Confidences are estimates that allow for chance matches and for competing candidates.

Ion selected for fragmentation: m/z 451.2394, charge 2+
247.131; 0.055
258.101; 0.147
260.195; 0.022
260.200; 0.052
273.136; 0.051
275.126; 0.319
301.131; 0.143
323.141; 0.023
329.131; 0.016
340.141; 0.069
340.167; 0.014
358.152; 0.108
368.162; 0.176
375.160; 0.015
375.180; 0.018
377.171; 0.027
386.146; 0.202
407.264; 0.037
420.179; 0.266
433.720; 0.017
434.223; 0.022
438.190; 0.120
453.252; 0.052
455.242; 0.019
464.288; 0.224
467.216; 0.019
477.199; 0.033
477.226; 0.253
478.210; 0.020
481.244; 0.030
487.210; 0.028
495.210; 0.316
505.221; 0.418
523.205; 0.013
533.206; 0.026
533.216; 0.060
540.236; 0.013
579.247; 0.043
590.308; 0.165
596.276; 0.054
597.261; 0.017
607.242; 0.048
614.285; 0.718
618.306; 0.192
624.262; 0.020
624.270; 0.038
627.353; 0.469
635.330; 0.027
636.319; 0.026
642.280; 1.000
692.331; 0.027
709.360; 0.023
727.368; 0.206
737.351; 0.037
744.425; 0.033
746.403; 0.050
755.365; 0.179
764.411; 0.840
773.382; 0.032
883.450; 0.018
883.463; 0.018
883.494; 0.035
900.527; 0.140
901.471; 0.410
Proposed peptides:
1) HHYGFIK 0.99
Calculated monoisotopic mass: 900.4606 Da | Cleavages seen: 6 of 6 | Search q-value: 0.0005 | From protein: Uncharacterized protein (A0A6M4B9T0) | Position in protein: 667-673 | Precursor neutral mass: 900.464 Da
Peak labels: 642.28: b5+, 764.41: y6+, 614.29: a5+, 627.35: y5+, 505.22: int HYGF, 901.47: parent+, 275.13: b2+, 495.21: b4+, 420.18: b3-H2O+, 464.29: y4+, 727.37: a6+, 755.37: b6+, 368.16: int YGF, 301.13: int HY, 438.19: b3+, 358.15: int HYG, 247.13: a2+, 273.14: int HY-CO, 624.27: b5-H2O+, 737.35: b6-H2O+, 407.26: y3+, 477.20: b4-H2O+, 481.24: int YGFI, 260.20: y2+, 467.22: a4+

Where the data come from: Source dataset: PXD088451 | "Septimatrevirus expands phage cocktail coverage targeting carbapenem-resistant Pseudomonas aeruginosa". Digestion: trypsin. Instrument | timsTOF HT.